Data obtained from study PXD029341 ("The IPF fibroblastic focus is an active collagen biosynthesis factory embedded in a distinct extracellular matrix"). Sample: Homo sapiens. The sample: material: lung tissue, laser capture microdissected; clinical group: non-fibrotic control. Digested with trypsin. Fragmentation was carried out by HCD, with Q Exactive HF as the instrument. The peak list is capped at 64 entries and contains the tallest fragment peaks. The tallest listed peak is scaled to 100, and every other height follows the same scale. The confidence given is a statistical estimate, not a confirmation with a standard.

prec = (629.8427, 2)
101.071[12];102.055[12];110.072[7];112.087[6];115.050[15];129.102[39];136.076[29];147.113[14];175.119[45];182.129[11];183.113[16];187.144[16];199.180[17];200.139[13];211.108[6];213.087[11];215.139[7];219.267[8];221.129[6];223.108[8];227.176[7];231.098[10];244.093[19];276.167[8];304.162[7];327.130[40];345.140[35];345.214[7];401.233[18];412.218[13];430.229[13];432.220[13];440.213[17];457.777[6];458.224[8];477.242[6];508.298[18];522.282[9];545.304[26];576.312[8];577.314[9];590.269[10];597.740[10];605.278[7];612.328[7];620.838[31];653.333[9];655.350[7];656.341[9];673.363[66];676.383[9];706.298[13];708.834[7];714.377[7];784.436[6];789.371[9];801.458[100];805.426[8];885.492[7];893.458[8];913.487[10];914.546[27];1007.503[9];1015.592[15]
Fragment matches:
175.119: y1
304.162: y2
432.220: y3
545.304: y4
673.363: y5
801.458: y6
401.233: y6^2+
914.546: y7
457.777: y7^2+
1015.592: y8
508.298: y8^2+
115.050: b2
244.093: b3
345.140: b4
458.224: b5
714.377: b7
655.350: y5-H2O
656.341: y5-NH3
784.436: y6-NH3
327.130: b4-H2O
440.213: b5-H2O
430.229: a5
620.838: precursor-H2O^2+
187.144: TI-CO internal
213.087: ET-H2O internal
215.139: TI internal
231.098: ET internal
101.071: Imm-Q
102.055: Imm-E
112.087: Imm-R-NH3
Likeliest peptide: GGETIKQLQER
Reliability: 99%
Modifications: none
Chemical formula: C52H91N17O19
Theoretical neutral mass: 1257.6677 Da
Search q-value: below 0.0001
Precursor neutral mass: 1257.671 Da